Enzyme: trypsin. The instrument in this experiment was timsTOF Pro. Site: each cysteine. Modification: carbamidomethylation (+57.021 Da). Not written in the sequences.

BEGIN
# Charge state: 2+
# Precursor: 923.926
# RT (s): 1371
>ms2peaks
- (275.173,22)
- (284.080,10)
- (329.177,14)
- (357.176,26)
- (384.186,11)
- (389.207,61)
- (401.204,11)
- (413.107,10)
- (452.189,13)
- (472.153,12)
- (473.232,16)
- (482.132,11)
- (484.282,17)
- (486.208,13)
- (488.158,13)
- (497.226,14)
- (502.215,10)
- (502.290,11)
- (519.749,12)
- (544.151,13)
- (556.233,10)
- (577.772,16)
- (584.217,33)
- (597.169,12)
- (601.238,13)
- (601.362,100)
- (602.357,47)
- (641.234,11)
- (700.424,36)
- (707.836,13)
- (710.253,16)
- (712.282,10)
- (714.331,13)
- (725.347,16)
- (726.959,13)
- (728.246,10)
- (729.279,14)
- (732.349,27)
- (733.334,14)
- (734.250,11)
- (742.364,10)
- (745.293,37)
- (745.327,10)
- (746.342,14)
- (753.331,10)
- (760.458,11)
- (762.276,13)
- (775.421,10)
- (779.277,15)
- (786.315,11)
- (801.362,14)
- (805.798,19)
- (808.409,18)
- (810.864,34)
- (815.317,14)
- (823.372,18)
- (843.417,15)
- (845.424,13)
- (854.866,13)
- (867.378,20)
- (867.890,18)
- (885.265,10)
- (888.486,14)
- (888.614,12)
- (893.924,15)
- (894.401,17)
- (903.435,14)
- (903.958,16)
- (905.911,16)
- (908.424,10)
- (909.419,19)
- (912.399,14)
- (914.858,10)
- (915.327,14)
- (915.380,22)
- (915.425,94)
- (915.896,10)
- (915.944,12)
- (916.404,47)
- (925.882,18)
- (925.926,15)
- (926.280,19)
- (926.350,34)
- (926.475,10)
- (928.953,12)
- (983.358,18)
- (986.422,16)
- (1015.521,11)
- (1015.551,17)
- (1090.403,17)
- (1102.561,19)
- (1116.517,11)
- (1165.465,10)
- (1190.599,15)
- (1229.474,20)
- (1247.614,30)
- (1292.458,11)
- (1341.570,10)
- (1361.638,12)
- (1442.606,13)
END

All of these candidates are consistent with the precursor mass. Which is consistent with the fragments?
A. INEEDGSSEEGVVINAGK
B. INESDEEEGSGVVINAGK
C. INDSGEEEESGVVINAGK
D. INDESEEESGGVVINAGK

Chosen: A (INEEDGSSEEGVVINAGK). b and y ions matched to peaks: 13 for A, 8 for B, 9 for C and 7 for D.

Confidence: 0.99
Labelled peaks: y3 275.173; a3 329.177; b3 357.176; y4 389.207; b4 486.208; int(NEED) 488.158; y5 502.290; b5-NH3 584.217; b5 601.238; y6 601.362; b6-NH3 641.234; y7 700.424; b7 745.293; y16-H2O++ 801.362; b8-NH3 815.317; y17++ 867.378; prec-NH3++ 915.425; y10 1015.551; b10 1090.403; y11 1102.561; b12-NH3 1229.474; y14 1361.638